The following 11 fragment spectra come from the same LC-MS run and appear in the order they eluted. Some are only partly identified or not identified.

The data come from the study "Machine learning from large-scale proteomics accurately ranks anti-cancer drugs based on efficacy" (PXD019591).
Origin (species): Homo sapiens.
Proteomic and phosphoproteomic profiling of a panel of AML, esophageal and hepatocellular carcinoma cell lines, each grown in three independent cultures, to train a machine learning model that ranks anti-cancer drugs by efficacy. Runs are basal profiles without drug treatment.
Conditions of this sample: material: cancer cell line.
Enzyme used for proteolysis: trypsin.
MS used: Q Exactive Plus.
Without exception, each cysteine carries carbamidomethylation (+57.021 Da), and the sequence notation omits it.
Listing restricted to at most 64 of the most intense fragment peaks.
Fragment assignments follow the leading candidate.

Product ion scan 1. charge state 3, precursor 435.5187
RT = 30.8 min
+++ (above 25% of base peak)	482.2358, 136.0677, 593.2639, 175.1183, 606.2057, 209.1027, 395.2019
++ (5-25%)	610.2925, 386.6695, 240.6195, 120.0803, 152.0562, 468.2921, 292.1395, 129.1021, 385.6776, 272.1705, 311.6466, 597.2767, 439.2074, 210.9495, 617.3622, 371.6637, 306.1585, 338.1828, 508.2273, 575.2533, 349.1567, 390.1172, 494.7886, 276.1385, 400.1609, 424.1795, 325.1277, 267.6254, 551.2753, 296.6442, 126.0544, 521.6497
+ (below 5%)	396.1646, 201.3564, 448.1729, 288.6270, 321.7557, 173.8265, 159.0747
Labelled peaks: y1 (175.1183); y2 (338.1828); y3 (395.2019); y4 (482.2358); y5 (610.2925); b2 (209.1027); b3 (390.1172); y5-17 (593.2639); y5-18^2+ (296.6442); b3-98 (292.1395); b4-98 (439.2074); b5-18 (606.2057); b6-98 (597.2767); internal-SA (159.0747); imm F (120.0803)
ID: AHT(ph)FSAQSGYR
Estimated probability: 0.95
Monoisotopic mass: 1303.5347 Da
Matched intensity: 54%
Precursor neutral mass: 1303.534 Da

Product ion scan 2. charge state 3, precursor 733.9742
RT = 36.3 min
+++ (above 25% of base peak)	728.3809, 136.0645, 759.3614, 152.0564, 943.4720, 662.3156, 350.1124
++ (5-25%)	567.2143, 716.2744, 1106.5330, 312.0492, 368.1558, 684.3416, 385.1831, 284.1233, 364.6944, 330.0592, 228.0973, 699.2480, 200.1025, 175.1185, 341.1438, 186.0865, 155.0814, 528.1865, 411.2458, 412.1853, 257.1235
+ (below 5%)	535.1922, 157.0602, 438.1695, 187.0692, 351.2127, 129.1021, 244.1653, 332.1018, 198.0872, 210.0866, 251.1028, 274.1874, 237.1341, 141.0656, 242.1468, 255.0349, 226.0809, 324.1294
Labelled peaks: y1 (175.1185); y2 (274.1874); y3 (411.2458); y6 (728.3809); y6^2+ (364.6944); y8 (943.4720); y9 (1106.5330); y14^2+ (759.3614); b2 (255.0349); b2-98 (157.0602); b3-98 (228.0973); internal-AGG (186.0865); internal-GEP (284.1233); internal-GGEP (341.1438)
ID: SS(ph)AGGGGEPGEGAYSQPGYHVR
Estimated probability: 0.55
Next best: S(ph)SAGGGGEPGEGAYSQPGYHVR (prob. 0.30)
Precursor neutral mass: 2198.901 Da

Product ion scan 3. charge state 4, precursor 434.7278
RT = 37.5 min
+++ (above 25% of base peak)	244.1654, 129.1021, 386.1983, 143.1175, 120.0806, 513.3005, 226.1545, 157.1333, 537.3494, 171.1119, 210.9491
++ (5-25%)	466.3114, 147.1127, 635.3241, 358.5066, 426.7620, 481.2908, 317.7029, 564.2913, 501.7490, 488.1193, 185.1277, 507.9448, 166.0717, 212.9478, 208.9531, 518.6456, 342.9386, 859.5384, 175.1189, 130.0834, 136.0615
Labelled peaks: y1 (147.1127); y2 (244.1654); y5 (513.3005); y9^2+ (501.7490); b2 (171.1119); y1-18 (129.1021); y1-17 (130.0834); y2-18 (226.1545); a2 (143.1175); internal-IIRT(ph) (564.2913)
ID: VAIIRT(ph)PPKS(ph)PATPK
Estimated probability: 0.90
Monoisotopic mass: 1734.8835 Da
Matched intensity: 48%
Precursor neutral mass: 1734.882 Da

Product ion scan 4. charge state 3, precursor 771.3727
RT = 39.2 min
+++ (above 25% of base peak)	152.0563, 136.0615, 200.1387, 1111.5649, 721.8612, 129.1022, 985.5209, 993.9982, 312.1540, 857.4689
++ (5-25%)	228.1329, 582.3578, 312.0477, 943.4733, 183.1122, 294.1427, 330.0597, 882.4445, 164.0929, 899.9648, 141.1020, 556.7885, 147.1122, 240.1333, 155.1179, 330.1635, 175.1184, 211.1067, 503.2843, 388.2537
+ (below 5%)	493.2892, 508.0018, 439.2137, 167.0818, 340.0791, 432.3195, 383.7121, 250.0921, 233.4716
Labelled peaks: y1 (147.1122); y3 (388.2537); y4 (503.2843); y7 (857.4689); y8^2+ (493.2892); b2 (228.1329); y1-18 (129.1022); y16-98^2+ (899.9648); y17-98^2+ (943.4733); y18-98^2+ (993.9982); b2-17 (211.1067); b3-17 (312.1540); a2 (200.1387)
ID: NLTSSSLNDIS(ph)DKPEKDQLK
Estimated probability: 0.40
Next best: NLTSSS(ph)LNDISDKPEKDQLK (prob. 0.25); NLTSS(ph)SLNDISDKPEKDQLK (prob. 0.20)
Precursor neutral mass: 2311.096 Da

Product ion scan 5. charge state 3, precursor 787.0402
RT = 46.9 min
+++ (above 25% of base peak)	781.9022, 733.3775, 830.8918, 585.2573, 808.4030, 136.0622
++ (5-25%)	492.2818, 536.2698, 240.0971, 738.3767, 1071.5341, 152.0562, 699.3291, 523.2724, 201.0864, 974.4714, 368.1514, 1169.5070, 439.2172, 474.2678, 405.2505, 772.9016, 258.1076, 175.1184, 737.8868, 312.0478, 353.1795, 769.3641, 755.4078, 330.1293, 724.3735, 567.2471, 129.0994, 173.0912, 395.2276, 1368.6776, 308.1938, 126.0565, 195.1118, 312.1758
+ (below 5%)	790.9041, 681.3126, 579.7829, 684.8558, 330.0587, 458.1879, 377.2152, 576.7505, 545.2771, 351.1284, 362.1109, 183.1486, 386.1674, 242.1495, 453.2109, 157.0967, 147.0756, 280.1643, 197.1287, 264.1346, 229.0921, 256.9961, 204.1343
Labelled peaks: y1 (175.1184); y2 (312.1758); y4 (523.2724); y7 (808.4030); y10 (1169.5070); y10^2+ (585.2573); y15^2+ (830.8918); b2 (201.0864); b3 (330.1293); b4 (458.1879); b6 (699.3291); y8-98^2+ (439.2172); y9-98 (974.4714); y10-98 (1071.5341); y10-98^2+ (536.2698); y11-98^2+ (579.7829); y13-98^2+ (684.8558); y14-98^2+ (733.3775); y15-98^2+ (781.9022); b6-18 (681.3126); a2 (173.0912); internal-PP (195.1118); internal-EQ-18 (240.0971); internal-QL (242.1495); internal-EQ (258.1076); internal-LPP (308.1938); internal-PPS(ph) (362.1109); internal-EQQ (386.1674); internal-PPLS (395.2276); internal-LPPP (405.2505); internal-PPPLS (492.2818)
ID: AEEQQLPPPLSPPS(ph)PSTPNHR
Estimated probability: 0.98
Monoisotopic mass: 2358.1005 Da
Matched intensity: 71%
Precursor neutral mass: 2358.099 Da

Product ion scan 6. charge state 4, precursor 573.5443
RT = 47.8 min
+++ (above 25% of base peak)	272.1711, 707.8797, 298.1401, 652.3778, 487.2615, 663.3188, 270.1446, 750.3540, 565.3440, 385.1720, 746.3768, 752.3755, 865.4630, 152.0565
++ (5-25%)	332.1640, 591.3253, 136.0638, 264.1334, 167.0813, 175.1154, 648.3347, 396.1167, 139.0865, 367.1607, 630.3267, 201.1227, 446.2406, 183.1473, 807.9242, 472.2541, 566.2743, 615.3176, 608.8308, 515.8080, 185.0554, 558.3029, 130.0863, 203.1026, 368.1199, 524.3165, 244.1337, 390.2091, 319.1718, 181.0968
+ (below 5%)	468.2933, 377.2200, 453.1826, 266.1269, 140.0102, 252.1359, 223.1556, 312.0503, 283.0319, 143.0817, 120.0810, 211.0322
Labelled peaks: y3 (319.1718); y4 (390.2091); y5 (487.2615); y5^2+ (244.1337); y6 (615.3176); y7 (752.3755); y8 (865.4630); y10^2+ (558.3029); y11^2+ (608.8308); y13^2+ (707.8797); y13^3+ (472.2541); b2 (203.1026)
ID: TTS(ph)PPLSIPTTHLIHQPAGSR
Estimated probability: 0.90
Next best: TTSPPLS(ph)IPTTHLIHQPAGSR (prob. 0.05)
Monoisotopic mass: 2290.1471 Da
Matched intensity: 23%
Precursor neutral mass: 2290.148 Da

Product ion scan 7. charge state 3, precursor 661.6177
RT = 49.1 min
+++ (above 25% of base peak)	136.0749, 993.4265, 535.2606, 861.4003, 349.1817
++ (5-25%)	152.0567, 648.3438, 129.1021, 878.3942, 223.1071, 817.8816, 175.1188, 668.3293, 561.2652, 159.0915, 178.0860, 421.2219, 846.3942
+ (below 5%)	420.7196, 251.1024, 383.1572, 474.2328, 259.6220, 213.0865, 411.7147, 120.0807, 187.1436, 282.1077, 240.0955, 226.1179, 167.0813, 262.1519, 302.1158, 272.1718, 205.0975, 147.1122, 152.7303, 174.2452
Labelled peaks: y1 (175.1188); y2 (262.1519); y3 (349.1817); y4 (535.2606); y5 (648.3438); y7 (878.3942); y8 (993.4265); y9^2+ (561.2652); y11^2+ (668.3293); b2 (251.1024); y4-17^2+ (259.6220); y14-98^2+ (817.8816); y15-98^2+ (861.4003); a2 (223.1071); internal-LWSS (474.2328); imm Y (136.0749); imm W (159.0915)
ID: YSS(ph)TETLKDDDLWSSR
Estimated probability: 0.60
Next best: YSST(ph)ETLKDDDLWSSR (prob. 0.35)
Precursor neutral mass: 1981.831 Da

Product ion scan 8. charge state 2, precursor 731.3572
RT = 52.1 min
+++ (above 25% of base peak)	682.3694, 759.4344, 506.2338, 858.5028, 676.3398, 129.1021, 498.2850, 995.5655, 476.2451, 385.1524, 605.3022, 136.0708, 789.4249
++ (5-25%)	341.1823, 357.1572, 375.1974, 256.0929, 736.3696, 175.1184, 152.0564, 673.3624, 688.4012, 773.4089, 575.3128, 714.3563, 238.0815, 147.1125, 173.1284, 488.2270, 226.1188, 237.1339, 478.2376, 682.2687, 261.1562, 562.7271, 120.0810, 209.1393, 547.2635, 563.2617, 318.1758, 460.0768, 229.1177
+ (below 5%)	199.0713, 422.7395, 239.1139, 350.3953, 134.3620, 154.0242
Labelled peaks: y1 (147.1125); y2 (261.1562); y3 (318.1758); y4 (375.1974); y5 (476.2451); y6 (575.3128); y7 (688.4012); y8 (759.4344); y9 (858.5028); y10 (995.5655); y10^2+ (498.2850); y1-18 (129.1021); b2-98 (199.0713); b3-98 (256.0929); b5-98 (506.2338); b6-98 (605.3022); b7-98 (676.3398); b8-98 (789.4249); precursor-98^2+ (682.3694); internal-HV-28 (209.1393); internal-HV (237.1339)
ID: (ac)-S(ph)SGIHVALVTGGNK
Estimated probability: 0.55
Next best: (ac)-SS(ph)GIHVALVTGGNK (prob. 0.45)
Precursor neutral mass: 1460.700 Da

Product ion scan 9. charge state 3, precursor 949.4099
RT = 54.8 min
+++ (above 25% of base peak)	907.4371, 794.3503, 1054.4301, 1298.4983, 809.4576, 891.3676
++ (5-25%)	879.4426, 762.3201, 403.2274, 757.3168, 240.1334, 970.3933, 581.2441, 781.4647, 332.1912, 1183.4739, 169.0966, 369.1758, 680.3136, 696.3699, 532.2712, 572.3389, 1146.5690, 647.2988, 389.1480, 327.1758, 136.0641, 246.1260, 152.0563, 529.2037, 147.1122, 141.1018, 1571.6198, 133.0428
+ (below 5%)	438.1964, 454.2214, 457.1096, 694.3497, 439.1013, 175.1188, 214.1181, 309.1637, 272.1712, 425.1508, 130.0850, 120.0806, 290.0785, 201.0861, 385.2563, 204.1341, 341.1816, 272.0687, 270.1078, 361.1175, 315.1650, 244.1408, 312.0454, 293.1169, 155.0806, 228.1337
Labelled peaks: y1 (147.1122); y3 (332.1912); y4 (403.2274); y5 (532.2712); y6 (647.2988); y7 (762.3201); y8 (891.3676); y9 (1054.4301); y10 (1183.4739); y11 (1298.4983); y13 (1571.6198); y17^2+ (970.3933); b2 (244.1408); b3 (425.1508); b5 (581.2441); b6 (680.3136); b7 (794.3503); b8 (907.4371); b8^2+ (454.2214); b11 (1146.5690); y1-17 (130.0850); y3-17 (315.1650); b3-98 (327.1758); b7-98 (696.3699); b8-98 (809.4576); a8 (879.4426); internal-PA-28 (141.1018); internal-PA (169.0966); internal-AE (201.0861); internal-VN (214.1181); internal-NI (228.1337); internal-PAA (240.1334); internal-EC-18 (272.0687); internal-EC (290.0785); internal-AEC (361.1175); internal-PAAE (369.1758); internal-CLD (389.1480); internal-PAAEC (529.2037); imm C(cam) (133.0428)
ID: RST(ph)GVVNIPAAECLDEYEDDEAGQK
Estimated probability: 0.65
Next best: RS(ph)TGVVNIPAAECLDEYEDDEAGQK (prob. 0.30)
Precursor neutral mass: 2845.208 Da

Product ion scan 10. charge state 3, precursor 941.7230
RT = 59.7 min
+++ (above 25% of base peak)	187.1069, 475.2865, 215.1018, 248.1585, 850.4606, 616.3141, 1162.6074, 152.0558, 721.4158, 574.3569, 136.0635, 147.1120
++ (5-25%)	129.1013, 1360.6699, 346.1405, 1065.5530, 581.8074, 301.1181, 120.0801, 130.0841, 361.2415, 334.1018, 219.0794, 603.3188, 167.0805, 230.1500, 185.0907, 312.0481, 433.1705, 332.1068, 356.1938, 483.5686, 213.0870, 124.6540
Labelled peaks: y1 (147.1120); y2 (248.1585); y3 (361.2415); y4 (475.2865); y5 (574.3569); y6 (721.4158); y7 (850.4606); y9 (1065.5530); y10 (1162.6074); y10^2+ (581.8074); b2 (215.1018); b3 (346.1405); b4 (433.1705); y1-18 (129.1013); y1-17 (130.0841); y2-18 (230.1500); y11-98^2+ (616.3141); y12-98 (1360.6699); a2 (187.1069); internal-PS-18 (167.0805); internal-PS (185.0907); internal-MS (219.0794); internal-SDE (332.1068); imm F (120.0801)
ID: DVMSDETNNEETES(ph)PSQEFVNITK
Estimated probability: 0.90
Monoisotopic mass: 2822.1477 Da
Matched intensity: 85%
Precursor neutral mass: 2822.147 Da

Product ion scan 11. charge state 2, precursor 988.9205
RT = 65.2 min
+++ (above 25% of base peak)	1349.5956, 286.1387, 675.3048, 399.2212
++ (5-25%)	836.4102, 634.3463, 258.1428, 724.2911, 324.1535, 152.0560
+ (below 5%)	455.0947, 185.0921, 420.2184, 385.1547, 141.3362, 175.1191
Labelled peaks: y1 (175.1191); y4 (420.2184); y6 (634.3463); y8 (836.4102); y13^2+ (724.2911); b3 (286.1387); b4 (399.2212); y13-98 (1349.5956); y13-98^2+ (675.3048); a3 (258.1428)
ID: DGLLMPS(ph)MSESDLTTSGR
Estimated probability: 0.55
Next best: DGLLMPSMS(ph)ESDLTTSGR (prob. 0.35)
Precursor neutral mass: 1975.826 Da